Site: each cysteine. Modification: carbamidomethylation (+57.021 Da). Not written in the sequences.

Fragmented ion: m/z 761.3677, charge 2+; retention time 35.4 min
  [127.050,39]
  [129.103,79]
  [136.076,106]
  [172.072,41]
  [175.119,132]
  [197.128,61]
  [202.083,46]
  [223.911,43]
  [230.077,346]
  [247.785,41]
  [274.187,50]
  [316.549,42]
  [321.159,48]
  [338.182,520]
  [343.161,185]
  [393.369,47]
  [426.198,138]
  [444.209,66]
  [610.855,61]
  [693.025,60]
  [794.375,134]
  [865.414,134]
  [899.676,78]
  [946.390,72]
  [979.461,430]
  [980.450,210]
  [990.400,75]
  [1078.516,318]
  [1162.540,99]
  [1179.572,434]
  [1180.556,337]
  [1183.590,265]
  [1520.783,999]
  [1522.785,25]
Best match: NDITVNANYNEVR (99%)
Modified residues: none
Elemental formula: C63H100N20O24
Share of listed intensity explained: 40%
Organism: Candida albicans
Residues whose order the peaks leave open: N1-D2, N8-E11
Peak assignments:
  [127.050,39] ?
  [129.103,79] ?
  [136.076,106] Imm-Y
  [172.072,41] ?
  [175.119,132] y1
  [197.128,61] ?
  [202.083,46] a2
  [223.911,43] ?
  [230.077,346] b2
  [247.785,41] ?
  [274.187,50] y2
  [316.549,42] ?
  [321.159,48] ?
  [338.182,520] ?
  [343.161,185] b3
  [393.369,47] ?
  [426.198,138] b4-H2O
  [444.209,66] b4
  [610.855,61] ?
  [693.025,60] ?
  [794.375,134] y6
  [865.414,134] y7
  [899.676,78] ?
  [946.390,72] ?
  [979.461,430] y8
  [980.450,210] ?
  [990.400,75] ?
  [1078.516,318] ?
  [1162.540,99] y10-NH3
  [1179.572,434] y10
  [1180.556,337] ?
  [1183.590,265] ?
  [1520.783,999] ?
  [1522.785,25] ?

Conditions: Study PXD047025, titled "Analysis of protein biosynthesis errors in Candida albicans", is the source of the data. organism=Candida albicans. Experimental condition: strain: T0; genotype: wild type; material: cells; medium: YPD; time: exponential phase (OD 1.0-1.5). Cleavage enzyme: trypsin. The peptides were measured on Q Exactive.